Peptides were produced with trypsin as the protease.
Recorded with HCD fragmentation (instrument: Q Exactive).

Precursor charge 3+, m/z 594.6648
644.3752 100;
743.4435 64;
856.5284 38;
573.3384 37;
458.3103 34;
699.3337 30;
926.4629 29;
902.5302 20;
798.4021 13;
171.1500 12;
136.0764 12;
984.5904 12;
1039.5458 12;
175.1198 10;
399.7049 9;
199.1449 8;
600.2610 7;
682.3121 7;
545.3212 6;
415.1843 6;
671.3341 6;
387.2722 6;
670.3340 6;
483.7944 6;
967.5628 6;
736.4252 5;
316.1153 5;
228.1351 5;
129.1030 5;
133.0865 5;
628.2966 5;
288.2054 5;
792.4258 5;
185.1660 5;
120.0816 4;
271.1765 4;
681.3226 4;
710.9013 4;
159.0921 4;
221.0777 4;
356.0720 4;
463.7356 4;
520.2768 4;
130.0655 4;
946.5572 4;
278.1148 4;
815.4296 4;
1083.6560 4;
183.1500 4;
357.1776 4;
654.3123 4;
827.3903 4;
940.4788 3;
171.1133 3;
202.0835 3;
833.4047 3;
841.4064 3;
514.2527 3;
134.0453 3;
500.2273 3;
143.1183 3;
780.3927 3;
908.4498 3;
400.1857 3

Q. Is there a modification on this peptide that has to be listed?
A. Nope.

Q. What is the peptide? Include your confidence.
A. VVGQDEAVQLVADAVIR (confidence 99%)

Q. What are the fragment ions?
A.
143.1183 internal-AV-CO
171.1133 internal-AV
171.1500 a2
175.1198 y1
199.1449 b2
228.1351 internal-VQ
271.1765 y2-NH3
288.2054 y2
316.1153 internal-DEA
357.1776 internal-VADA
387.2722 y3
400.1857 internal-VGQD
415.1843 internal-DEAV
458.3103 y4
483.7944 y9-H2O 2+
573.3384 y5
628.2966 b6
644.3752 y6
671.3341 a7
681.3226 b7-H2O
682.3121 b7-NH3
699.3337 b7
743.4435 y7
780.3927 b8-H2O
792.4258 y15 2+
798.4021 b8
856.5284 y8
908.4498 b9-H2O
926.4629 b9
967.5628 y9-NH3
984.5904 y9
1039.5458 b10
1083.6560 y10

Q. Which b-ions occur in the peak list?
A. b2, b6, b7, b8, b9 and b10.